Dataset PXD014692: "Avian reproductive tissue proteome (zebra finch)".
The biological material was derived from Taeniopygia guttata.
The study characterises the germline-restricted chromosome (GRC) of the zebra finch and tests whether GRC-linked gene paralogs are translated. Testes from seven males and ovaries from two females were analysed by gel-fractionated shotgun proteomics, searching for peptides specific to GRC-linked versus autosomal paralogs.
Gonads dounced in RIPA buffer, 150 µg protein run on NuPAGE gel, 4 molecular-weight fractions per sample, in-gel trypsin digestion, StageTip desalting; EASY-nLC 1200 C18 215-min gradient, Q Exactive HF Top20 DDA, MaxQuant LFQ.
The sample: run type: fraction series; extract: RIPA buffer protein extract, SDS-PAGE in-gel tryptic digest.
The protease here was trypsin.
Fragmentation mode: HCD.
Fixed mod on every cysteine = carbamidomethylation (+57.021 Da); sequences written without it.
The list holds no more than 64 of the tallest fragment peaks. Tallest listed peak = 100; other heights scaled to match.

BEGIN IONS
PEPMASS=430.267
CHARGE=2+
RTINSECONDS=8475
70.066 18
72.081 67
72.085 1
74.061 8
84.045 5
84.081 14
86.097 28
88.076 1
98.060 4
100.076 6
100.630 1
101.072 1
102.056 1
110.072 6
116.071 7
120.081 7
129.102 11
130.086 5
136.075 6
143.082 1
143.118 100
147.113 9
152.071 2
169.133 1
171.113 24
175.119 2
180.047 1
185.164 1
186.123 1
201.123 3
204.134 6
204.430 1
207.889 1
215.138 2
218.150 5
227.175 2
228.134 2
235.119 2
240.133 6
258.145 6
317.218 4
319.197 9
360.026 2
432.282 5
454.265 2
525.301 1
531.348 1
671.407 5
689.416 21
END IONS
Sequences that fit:
  AVGTVLTAK: near certain, 99%
Mods: none; Calculated mass: 858.5175 Da; Bond coverage: 7 of 8; Protein match: Hemoglobin alpha, subunit A (HBAA, B5G3P7); Protein positions: 132-140; Taxon: Taeniopygia guttata; Measured neutral mass: 858.519 Da; Cleavage: one end was not made by the enzyme; Order not shown by the fragments: A1-V2
Annotated peaks:
  147.113 y1
  218.150 y2
  319.197 y3
  432.282 y4
  531.348 y5
  689.416 y7
  171.113 b2
  228.134 b3
  129.102 y1-H2O
  130.086 y1-NH3
  201.123 y2-NH3
  671.407 y7-H2O
  143.118 a2
  215.138 internal LT
  240.133 internal VGT-H2O
  258.145 internal VGT
  72.081 V immonium
  74.061 T immonium
  84.081 K-NH3 immonium
  86.097 L/I immonium